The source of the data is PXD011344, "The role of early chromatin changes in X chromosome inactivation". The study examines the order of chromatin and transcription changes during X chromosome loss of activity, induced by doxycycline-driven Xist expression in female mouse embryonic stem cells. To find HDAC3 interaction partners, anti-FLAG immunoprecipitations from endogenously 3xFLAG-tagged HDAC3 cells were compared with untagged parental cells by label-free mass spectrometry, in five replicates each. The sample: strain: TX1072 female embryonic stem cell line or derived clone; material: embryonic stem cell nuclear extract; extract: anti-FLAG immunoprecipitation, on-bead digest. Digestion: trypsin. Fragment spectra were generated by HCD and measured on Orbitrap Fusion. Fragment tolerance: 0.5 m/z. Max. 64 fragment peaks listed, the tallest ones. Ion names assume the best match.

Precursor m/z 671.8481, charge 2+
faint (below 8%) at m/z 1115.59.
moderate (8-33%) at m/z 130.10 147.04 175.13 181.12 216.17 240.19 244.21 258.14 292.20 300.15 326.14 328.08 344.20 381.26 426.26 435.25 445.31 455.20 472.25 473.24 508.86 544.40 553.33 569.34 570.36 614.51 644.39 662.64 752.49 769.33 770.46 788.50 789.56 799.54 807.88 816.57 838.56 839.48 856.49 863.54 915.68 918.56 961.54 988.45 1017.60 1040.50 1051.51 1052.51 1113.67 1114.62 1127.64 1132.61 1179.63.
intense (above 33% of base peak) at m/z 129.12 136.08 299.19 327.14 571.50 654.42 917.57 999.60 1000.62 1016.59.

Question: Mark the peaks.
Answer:
147.04 y1 +K
445.31 y4 +GIK
544.40 y5 +V
788.50 y7 +ED
917.57 y8 +E
1016.59 y9 +V
508.86 y9++
1179.63 y10 +Y
327.14 b2 +YY
426.26 b3 +V
129.12 y1-H2O
258.14 y2-NH3
770.46 y7-H2O
299.19 a2
918.56 y8 13C
1017.60 y9 13C

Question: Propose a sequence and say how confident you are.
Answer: YYVEEDVGIKK (firm, 99%)

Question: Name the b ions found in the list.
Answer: b2 and b3.

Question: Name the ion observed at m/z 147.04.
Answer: For m/z 147.04, the assignment is y1: the last residue (K), charge 1+.

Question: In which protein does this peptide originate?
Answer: Zinc finger and BTB domain-containing protein 1 (Zbtb1, Q91VL9), residues 372 to 382.